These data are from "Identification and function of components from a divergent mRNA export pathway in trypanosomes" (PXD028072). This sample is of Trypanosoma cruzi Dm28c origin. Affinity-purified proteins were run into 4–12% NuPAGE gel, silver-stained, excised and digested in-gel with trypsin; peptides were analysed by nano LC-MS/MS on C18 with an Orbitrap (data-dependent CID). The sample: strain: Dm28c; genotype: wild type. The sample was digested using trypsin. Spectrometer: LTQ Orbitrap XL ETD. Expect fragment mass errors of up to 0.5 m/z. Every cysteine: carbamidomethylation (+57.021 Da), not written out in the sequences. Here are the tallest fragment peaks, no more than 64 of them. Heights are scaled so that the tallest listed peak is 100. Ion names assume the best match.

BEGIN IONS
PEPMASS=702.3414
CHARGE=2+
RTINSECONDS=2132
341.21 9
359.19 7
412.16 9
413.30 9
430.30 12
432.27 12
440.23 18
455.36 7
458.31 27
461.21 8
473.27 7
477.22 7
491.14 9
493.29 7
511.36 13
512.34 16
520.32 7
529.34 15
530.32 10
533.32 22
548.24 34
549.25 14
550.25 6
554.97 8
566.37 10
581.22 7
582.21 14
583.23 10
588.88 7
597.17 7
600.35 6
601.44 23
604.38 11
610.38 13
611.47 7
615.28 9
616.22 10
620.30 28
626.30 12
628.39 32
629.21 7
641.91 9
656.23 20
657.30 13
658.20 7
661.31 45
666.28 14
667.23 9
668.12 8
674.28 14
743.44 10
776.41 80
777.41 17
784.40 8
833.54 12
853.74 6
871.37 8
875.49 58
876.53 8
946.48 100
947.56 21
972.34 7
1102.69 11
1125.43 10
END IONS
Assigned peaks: y4 at 432.27, y5 at 533.32, y6 at 604.38, y7 at 661.31, y8 at 776.41, y9 at 875.49, y10 at 946.48, y12 at 1102.69, y13²⁺ at 601.44, b4 at 359.19, b5 at 458.31, b6 at 529.34, b7 at 628.39, b8 at 743.44, b10 at 871.37, b4-H2O at 341.21, b5-H2O at 440.23, b6-H2O at 511.36, b7-H2O at 610.38, a5 at 430.30, a7 at 600.35, b7-H2O M+1 at 611.47, b7 M+1 at 629.21, y8 M+1 at 777.41, y9 M+1 at 876.53, y10 M+1 at 947.56
Hits:
  SDVGVAVDGATDAAR | very high
Formula: C56H94N18O24; Theoretical neutral mass: 1402.6688 Da; Precursor error: -0.4 ppm; Bond coverage: 10 of 14; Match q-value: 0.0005; Source protein: Plasma membrane ATPase (TCDM_05654, V5BDL7); Precursor neutral mass: 1402.668 Da; Order taken from the database: S1-D2, D12-R15